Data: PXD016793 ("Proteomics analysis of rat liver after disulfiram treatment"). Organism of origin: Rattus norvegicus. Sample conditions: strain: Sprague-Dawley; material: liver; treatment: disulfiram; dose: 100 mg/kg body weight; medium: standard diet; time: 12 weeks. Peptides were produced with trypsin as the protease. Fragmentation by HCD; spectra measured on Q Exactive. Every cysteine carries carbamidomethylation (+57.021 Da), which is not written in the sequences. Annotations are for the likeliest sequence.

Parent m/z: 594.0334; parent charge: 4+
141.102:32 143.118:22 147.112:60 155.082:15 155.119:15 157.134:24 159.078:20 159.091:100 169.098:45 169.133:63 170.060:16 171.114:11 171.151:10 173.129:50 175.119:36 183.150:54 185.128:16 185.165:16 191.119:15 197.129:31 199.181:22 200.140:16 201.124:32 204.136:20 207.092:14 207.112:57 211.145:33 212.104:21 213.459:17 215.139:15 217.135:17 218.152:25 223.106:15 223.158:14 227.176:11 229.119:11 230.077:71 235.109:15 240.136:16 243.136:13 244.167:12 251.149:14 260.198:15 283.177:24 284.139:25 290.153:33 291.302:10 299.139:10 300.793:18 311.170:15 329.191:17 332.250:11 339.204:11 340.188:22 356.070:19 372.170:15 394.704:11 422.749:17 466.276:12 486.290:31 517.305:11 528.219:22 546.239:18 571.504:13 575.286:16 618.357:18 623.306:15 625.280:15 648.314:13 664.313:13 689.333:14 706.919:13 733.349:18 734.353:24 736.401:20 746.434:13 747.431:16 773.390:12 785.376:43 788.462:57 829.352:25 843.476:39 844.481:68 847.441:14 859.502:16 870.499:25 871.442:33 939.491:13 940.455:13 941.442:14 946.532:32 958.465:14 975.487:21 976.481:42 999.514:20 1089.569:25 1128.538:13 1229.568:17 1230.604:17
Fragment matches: y1 147.11 | y2 218.15 | y6 648.31 | y7 785.38 | y9 999.51 | y10 1128.54 | b2 235.11 | b3 372.17 | b5 546.24 | b7 829.35 | y2-H2O 200.14 | y2-NH3 201.12 | b5-H2O 528.22 | b6-H2O 625.28 | a2 207.11 | W immonium 159.09
Match: YAHSSPWPAFTETIHEDSVAK (high, 99%)
Mods: none | Calculated monoisotopic mass: 2372.1073 Da | Mass error: -1.2 ppm | Intensity explained: 21% | Backbone bonds with an ion: 10 of 20 | Measured neutral mass: 2372.104 Da | Stretches of unproven order: Y1-A2, P6-W7, P8-T11, T13-I14, E16-V19